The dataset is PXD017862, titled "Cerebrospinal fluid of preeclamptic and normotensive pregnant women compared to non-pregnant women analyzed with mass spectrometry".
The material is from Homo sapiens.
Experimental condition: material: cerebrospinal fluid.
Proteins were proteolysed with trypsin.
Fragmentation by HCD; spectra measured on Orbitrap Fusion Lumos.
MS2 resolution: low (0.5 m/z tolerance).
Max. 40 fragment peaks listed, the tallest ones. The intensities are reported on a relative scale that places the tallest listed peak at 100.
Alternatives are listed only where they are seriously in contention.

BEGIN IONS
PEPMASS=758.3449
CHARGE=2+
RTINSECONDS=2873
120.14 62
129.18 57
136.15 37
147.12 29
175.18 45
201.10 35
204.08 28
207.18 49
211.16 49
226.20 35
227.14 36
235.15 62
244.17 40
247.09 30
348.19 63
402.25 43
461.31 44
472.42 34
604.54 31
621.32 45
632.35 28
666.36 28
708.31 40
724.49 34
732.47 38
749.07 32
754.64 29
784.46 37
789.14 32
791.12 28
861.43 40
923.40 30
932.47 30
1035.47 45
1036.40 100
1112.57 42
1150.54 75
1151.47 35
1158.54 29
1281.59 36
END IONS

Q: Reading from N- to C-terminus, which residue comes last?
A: Lysine (K).

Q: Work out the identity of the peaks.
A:
147.12	y1
348.19	y3
461.31	y4
732.47	y7
861.43	y8
932.47	y9
1035.47	y10
1150.54	y11
1281.59	y12
235.15	b2
129.18	y1-H2O
632.35	y12-H2O 2+
207.18	a2
749.07	precursor-H2O 2+
1151.47	y11 isotope

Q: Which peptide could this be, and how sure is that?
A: FSMDCAETAVLSNK 0.99

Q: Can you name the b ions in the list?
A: b2.

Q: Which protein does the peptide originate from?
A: Neurexin-3 (NRXN3, Q9Y4C0), residues 89 to 102.

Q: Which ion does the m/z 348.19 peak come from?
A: What appears at m/z 348.19 is y3, namely the last 3 residues (SNK), charge 1+.

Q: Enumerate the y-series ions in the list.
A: y1, y3, y4, y7, y8, y9, y10, y11 and y12.